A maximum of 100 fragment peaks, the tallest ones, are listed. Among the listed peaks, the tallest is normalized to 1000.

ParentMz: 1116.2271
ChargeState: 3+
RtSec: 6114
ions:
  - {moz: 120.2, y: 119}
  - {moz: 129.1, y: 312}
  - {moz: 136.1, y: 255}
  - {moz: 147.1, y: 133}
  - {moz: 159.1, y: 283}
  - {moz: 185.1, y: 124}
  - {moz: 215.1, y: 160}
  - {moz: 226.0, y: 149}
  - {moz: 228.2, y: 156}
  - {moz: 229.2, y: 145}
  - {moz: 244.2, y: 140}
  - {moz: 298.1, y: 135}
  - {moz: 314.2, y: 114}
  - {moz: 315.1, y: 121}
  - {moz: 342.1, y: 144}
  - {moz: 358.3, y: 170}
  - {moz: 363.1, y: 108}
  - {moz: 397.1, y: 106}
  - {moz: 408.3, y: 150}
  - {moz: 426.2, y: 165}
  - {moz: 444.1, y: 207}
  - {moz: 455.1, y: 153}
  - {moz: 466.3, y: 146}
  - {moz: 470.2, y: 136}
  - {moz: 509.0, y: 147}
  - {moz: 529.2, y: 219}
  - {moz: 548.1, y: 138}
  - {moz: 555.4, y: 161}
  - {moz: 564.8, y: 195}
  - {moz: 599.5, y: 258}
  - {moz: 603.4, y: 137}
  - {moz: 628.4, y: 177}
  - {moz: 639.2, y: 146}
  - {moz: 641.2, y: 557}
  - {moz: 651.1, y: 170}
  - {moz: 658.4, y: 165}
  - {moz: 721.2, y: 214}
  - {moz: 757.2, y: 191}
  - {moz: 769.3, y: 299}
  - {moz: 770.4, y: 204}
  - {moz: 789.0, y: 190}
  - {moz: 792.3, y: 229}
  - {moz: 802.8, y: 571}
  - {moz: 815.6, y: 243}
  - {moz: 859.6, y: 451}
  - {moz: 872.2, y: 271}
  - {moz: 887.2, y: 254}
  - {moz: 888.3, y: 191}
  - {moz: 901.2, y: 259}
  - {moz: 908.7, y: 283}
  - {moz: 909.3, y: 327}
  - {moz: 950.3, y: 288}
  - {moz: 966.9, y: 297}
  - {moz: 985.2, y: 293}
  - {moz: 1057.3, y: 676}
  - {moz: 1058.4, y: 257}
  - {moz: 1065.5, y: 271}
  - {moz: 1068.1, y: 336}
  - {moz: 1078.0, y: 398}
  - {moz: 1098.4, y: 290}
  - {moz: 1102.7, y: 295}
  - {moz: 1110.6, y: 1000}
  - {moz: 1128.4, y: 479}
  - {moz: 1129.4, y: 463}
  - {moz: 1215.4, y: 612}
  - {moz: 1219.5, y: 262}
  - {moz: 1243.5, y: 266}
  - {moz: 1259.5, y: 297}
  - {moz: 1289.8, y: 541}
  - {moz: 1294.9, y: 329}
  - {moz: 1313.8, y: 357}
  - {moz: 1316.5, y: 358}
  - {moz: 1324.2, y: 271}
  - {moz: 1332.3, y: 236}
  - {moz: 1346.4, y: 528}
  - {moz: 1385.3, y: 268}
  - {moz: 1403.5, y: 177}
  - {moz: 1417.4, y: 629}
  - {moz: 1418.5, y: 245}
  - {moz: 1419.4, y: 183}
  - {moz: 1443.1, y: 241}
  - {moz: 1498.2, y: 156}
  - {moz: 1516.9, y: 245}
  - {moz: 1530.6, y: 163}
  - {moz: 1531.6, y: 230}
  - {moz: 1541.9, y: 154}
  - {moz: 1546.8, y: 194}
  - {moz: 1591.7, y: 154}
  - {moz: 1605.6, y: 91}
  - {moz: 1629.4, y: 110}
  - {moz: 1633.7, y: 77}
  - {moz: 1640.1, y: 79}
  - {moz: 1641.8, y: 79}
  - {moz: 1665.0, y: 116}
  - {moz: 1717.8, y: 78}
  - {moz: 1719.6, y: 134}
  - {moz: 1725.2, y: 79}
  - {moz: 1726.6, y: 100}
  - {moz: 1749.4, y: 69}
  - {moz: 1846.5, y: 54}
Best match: WQNNLLPSRQFGYIVLTTSAGIMDHEEAR - 0.99
Modified residues: none; Chemical formula: C148H228N42O45S; Monoisotopic mass: 3345.6564 Da; Mass error: +0.9 ppm; Cleavages seen: 15 of 28; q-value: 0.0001; Order not fixed by the main ion series: W1-Q2, N3-L5, P7-R9, Q10-G12, G21-I22, M23-D24, H25-R29
Matched peaks: 641.2 y5 | 887.2 y7 | 444.1 y7^2 | 1057.3 y9 | 529.2 y9^2 | 1128.4 y10 | 564.8 y10^2 | 1215.4 y11 | 1316.5 y12 | 1417.4 y13 | 1530.6 y14 | 815.6 y15^2 | 872.2 y16^2 | 1289.8 y23^2 | 1346.4 y24^2 | 1516.9 y27^2 | 315.1 b2 | 769.3 b6 | 555.4 b9^2 | 721.2 b12^2 | 802.8 b13^2 | 1717.8 b14 | 859.6 b14^2 | 909.3 b15^2 | 298.1 b2-NH3 | 639.2 b5-NH3 | 1219.5 b10-H2O | 136.1 immonium Y | 1058.4 y9 iso1 | 1418.5 y13 iso1

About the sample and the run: The sample was obtained from Xenopus laevis. Experimental condition: material: egg extract; extract: biotinylated H3.3 N-terminal tail peptide pull-down, streptavidin beads. The protein sample was treated with trypsin for digestion. How were the spectra acquired? On Orbitrap Fusion, using HCD. Expect fragment mass errors of up to 0.5 m/z.